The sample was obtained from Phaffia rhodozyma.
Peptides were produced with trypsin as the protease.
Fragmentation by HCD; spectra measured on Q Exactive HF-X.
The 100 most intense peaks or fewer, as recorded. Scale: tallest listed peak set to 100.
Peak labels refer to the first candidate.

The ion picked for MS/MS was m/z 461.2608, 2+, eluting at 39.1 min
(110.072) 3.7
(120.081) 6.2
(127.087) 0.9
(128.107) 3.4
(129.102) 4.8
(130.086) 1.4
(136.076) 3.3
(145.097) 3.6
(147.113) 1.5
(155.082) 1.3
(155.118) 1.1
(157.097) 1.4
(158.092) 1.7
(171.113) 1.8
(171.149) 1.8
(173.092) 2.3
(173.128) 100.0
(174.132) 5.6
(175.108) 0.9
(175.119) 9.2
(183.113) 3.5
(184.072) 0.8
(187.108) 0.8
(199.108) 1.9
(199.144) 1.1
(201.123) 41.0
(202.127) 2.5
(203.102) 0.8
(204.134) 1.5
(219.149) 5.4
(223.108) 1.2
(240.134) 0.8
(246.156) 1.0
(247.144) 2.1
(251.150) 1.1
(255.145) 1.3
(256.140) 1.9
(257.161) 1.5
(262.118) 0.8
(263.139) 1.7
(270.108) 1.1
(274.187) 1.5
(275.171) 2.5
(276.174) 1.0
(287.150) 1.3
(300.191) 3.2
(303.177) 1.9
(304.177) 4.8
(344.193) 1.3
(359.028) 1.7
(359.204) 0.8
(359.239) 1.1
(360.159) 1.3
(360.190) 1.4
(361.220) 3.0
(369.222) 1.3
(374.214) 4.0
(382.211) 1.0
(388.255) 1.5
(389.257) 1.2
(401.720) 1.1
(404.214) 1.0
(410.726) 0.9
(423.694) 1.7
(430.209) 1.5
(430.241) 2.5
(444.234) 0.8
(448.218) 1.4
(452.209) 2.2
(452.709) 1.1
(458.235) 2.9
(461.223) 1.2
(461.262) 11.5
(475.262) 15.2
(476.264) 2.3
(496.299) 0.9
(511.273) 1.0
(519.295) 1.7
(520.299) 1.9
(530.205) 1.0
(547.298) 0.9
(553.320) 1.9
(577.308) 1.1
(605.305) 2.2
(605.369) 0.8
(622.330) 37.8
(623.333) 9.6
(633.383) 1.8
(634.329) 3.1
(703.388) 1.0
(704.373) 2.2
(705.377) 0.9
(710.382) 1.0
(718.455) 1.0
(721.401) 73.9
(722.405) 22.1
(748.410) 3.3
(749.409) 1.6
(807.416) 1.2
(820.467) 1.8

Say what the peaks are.
y1 at 175.119 | y2 at 274.187 | y3 at 361.220 | y4 at 475.262 | y5 at 622.330 | y6 at 721.401 | y7 at 820.467 | b2 at 201.123 | b3 at 300.191 | y1-NH3 at 158.092 | y2-NH3 at 257.161 | y3-NH3 at 344.193 | y4-NH3 at 458.235 | y5-NH3 at 605.305 | y6-H2O at 703.388 | y6-NH3 at 704.373 | b2-H2O at 183.113 | a2 at 173.128 | prec(2+) at 461.262 | internal-VV-CO at 171.149 | internal-SV at 187.108 | internal-VV at 199.144 | internal-VF-CO at 219.149 | internal-VF at 247.144 | internal-FN at 262.118 | internal-VFNS at 448.218 | imm. F at 120.081 | a2 13C at 174.132 | b2 13C at 202.127 | y4 13C at 476.264 | y5 13C at 623.333 | y6-NH3 13C at 705.377 | y6 13C at 722.405

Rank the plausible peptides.
1) TVVFNSVR, probability 99%

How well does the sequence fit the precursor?
Expected m/z 461.2613; deviation -1.0 ppm.

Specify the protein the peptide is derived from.
Antiviral helicase (A0A0F7SJY4), residues 546 to 553.